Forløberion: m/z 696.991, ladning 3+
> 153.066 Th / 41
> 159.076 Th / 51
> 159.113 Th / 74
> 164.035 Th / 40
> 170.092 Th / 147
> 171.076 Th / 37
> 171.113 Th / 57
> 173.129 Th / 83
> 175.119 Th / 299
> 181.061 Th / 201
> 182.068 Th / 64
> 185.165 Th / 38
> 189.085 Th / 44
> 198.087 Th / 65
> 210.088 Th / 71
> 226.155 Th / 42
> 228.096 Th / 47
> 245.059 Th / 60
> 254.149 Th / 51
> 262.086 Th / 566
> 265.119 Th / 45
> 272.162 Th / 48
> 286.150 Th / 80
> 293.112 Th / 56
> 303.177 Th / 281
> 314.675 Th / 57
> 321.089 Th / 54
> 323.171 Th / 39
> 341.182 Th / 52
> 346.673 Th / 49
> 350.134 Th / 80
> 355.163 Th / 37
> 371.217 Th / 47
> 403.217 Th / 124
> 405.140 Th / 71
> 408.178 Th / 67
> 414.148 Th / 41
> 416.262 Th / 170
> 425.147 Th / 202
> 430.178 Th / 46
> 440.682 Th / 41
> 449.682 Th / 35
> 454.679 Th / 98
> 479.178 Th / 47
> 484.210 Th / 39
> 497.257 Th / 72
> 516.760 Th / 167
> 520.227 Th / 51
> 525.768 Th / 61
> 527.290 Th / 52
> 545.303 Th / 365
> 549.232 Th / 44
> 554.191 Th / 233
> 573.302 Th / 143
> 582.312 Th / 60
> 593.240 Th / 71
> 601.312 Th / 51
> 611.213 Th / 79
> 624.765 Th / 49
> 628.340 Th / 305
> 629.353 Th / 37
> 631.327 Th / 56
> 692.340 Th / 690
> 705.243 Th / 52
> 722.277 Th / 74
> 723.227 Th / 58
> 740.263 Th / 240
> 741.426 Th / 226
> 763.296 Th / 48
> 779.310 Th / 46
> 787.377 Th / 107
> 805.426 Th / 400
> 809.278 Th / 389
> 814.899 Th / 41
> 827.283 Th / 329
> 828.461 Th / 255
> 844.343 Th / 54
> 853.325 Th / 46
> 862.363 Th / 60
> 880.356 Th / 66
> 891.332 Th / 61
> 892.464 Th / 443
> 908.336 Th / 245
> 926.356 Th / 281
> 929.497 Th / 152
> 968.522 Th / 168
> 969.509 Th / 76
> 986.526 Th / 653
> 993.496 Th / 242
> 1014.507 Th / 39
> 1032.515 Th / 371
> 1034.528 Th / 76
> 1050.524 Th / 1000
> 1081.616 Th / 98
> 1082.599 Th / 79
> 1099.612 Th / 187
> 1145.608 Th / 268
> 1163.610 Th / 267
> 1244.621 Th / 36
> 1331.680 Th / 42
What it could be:
#1 NM[Oxidation]YEGESVLGTSLM[Oxidation]EIQR, probability 99%
Modifications: oxidation on M2 and oxidation on M14
Elemental formula: C86H141N23O33S2
Intensity explained: 76%
Bond coverage: 16 of 17
From protein: Vitellogenin domain-containing protein (RvY_01091-1, A0A1D1UL60)
Protein's organism: Ramazzottius varieornatus
Residues the ladder does not order: N1-M2
Fragment matches: int GT = 159.076; int LG = 171.113; y(1) = 175.119; b(2)-CH4SO = 198.087; b(2)-NH3 = 245.059; int LGT-H2O = 254.149; b(2) = 262.086; int YE-CO = 265.119; int LGT = 272.162; y(2)-NH3 = 286.150; int YE = 293.112; y(2) = 303.177; y(5)-CH4SO 2+ = 314.675; y(5) 2+ = 346.673; int YEG = 350.134; y(6)-CH4SO 2+ = 371.217; y(6) 2+ = 403.217; y(3) = 416.262; b(3) = 425.147; int YEGE = 479.178; y(8) 2+ = 497.257; y(9)-H2O 2+ = 516.760; y(9) 2+ = 525.768; y(4)-H2O = 527.290; y(4) = 545.303; b(4) = 554.191; y(10)-H2O 2+ = 573.302; y(10) 2+ = 582.312; b(5) = 611.213; y(5)-CH4SO = 628.340; y(5) = 692.340; b(6)-NH3 = 723.227; b(6) = 740.263; y(6)-CH4SO = 741.426; y(6) = 805.426; b(7)-H2O = 809.278; b(7) = 827.283; y(7)-CH4SO = 828.461; b(8)-CH4SO = 862.363; y(7) = 892.464; b(8)-H2O = 908.336; b(8) = 926.356; y(9)-CH4SO = 986.526; y(8) = 993.496; y(9)-H2O = 1032.515; y(9) = 1050.524; y(10)-CH4SO = 1099.612; y(10)-H2O = 1145.608; y(10) = 1163.610

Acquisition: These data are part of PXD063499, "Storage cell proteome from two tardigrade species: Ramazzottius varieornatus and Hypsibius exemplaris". The study covers Ramazzottius varieornatus and Hypsibius exemplaris. Recorded for this sample: material: storage cells; treatment: starved 48 h. Cleavage enzyme: trypsin. The measurements used Orbitrap Exploris 480 as the mass spectrometer and HCD for fragmentation.